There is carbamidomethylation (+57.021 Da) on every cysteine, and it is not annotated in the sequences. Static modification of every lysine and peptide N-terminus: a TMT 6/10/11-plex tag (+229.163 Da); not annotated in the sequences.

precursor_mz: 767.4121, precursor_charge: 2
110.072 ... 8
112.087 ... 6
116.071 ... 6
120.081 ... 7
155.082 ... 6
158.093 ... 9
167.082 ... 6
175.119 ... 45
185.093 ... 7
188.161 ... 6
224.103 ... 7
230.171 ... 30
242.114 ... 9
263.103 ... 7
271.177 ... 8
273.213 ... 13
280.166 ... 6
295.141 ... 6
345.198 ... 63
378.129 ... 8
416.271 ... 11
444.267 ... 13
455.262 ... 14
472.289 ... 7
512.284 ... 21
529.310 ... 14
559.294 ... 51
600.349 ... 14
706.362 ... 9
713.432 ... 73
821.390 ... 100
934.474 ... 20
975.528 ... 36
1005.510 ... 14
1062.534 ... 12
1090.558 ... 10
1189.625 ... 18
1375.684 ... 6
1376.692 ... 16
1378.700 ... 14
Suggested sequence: DVDFDIAGPSIR
Assignment confidence: almost certain
Formula: C65[13C]4H109N16[15N]O22
Theoretical neutral mass: 1532.8038 Da
Bonds covered: 9 of 11
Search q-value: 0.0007
Peptide ends: one end was not made by the enzyme
Fragment annotation: 175.119 (y(1)); 472.289 (y(4)); 529.310 (y(5)); 600.349 (y(6)); 713.432 (y(7)); 975.528 (y(9)); 1090.558 (y(10)); 1189.625 (y(11)); 345.198 (b(1)); 444.267 (b(2)); 559.294 (b(3)); 706.362 (b(4)); 821.390 (b(5)); 934.474 (b(6)); 1005.510 (b(7)); 1062.534 (b(8)); 158.093 (y(1)-NH3); 271.177 (y(2)-NH3); 455.262 (y(4)-NH3); 512.284 (y(5)-NH3); 416.271 (a(2)); 155.082 (int. GP); 167.082 (int. PS-H2O); 185.093 (int. PS); 224.103 (int. GPS-H2O); 242.114 (int. GPS); 263.103 (int. DF); 378.129 (int. DFD); 112.087 (immonium R-NH3); 120.081 (immonium F); 230.171 (tag ion)

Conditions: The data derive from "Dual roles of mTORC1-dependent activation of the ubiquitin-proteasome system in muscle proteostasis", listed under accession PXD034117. Sample: Mus musculus. The sample: material: skeletal muscle. Proteolysis was carried out with trypsin. The instrument used was Q Exactive HF.